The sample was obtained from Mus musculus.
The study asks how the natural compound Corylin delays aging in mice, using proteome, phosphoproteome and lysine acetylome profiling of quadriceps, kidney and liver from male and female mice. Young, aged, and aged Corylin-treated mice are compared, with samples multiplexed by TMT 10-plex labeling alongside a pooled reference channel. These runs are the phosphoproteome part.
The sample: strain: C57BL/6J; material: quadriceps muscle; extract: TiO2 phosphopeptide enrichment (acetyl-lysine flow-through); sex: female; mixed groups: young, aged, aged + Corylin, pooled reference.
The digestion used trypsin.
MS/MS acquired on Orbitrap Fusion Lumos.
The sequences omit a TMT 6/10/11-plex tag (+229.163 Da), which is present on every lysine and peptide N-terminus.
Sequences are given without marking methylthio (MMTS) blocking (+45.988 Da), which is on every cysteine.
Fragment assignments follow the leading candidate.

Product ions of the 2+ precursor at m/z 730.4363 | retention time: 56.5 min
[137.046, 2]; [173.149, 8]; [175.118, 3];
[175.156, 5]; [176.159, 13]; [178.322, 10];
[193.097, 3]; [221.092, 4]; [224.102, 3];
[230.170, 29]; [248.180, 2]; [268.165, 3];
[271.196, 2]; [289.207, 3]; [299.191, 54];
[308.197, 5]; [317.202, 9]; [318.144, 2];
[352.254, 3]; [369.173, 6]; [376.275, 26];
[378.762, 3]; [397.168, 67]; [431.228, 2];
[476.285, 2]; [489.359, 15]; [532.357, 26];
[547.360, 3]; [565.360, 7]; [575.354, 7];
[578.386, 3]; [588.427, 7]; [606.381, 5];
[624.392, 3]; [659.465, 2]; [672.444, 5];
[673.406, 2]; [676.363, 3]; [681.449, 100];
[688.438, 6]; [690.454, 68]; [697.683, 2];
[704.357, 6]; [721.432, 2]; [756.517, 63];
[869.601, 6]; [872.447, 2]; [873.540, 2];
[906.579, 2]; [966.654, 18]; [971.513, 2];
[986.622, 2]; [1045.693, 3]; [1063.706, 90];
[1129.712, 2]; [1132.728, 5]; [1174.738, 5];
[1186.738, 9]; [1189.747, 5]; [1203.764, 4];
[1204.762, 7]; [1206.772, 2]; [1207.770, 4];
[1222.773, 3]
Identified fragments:
230.170	tag ion
268.165	int. PAV
308.197	int. PPL
369.173	a1
376.275	y1
378.762	y5²⁺
397.168	b1
476.285	int. PPLPA
489.359	y2
532.357	y8²⁺
575.354	int. PPLPAV
588.427	y3
606.381	b4-H3PO4
659.465	y4
676.363	a4
681.449	parent-H3PO4²⁺
704.357	b4
721.432	parent-H2O²⁺
756.517	y5
869.601	y6
872.447	b6
873.540	b7-H3PO4
966.654	y7
971.513	b7
986.622	b8-H3PO4
1063.706	y8
Top hit: S[Phospho]PPLPAVIK (99%)
Mods: phosphorylation on S1; Explained intensity: 64%; Bond coverage: 8 of 8; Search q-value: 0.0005; Protein match: ATPase MORC2A (Morc2a, Q69ZX6); Species: Mus musculus; Measured neutral mass: 1458.858 Da